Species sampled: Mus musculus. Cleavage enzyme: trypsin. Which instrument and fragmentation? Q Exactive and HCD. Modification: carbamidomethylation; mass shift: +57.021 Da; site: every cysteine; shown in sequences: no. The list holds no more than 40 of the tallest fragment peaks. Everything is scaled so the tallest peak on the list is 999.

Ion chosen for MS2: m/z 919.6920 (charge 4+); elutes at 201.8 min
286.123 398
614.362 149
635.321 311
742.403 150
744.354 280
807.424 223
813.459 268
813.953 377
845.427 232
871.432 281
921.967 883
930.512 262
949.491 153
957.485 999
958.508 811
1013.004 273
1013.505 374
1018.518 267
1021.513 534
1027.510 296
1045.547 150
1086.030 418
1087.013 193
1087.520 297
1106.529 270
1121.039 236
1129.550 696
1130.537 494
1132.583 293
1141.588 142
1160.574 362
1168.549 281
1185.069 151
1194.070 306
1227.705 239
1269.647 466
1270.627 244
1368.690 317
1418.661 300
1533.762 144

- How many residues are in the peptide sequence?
  The peptide has 33 residues.

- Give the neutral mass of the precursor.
  Neutral mass: 3674.739 Da; formula: (m/z − 1.00728) × 4.

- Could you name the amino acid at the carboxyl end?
  The residue is lysine (K).

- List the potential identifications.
  ATMLGRTNISDEESEQATEMLVHNAQNLMQSVK - 99%

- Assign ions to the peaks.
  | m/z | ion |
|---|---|
| 286.123 | b3-H2O |
| 635.321 | y11^2 |
| 744.354 | b14-H2O^2 |
| 845.427 | b8 |
| 871.432 | y15^2 |
| 921.967 | y16^2 |
| 957.485 | y17^2 |
| 958.508 | b9 |
| 1013.004 | y18-NH3^2 |
| 1013.505 | y18-NH3^2 M+1 |
| 1018.518 | y9 |
| 1021.513 | y18^2 |
| 1045.547 | b10 |
| 1086.030 | y19^2 |
| 1121.039 | y20-NH3^2 |
| 1129.550 | y20^2 |
| 1132.583 | y10 |
| 1160.574 | b11 |
| 1168.549 | y31^3 |
| 1185.069 | y21-H2O^2 |
| 1194.070 | y21^2 |
| 1269.647 | y11 |
| 1368.690 | y12 |
| 1418.661 | b13 |

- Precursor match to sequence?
  By calculation the m/z is 919.6907, which means an error of +1.4 ppm.

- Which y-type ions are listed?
  y9, y10, y11, y12, y15, y16, y17, y18, y19, y20, y21 and y31.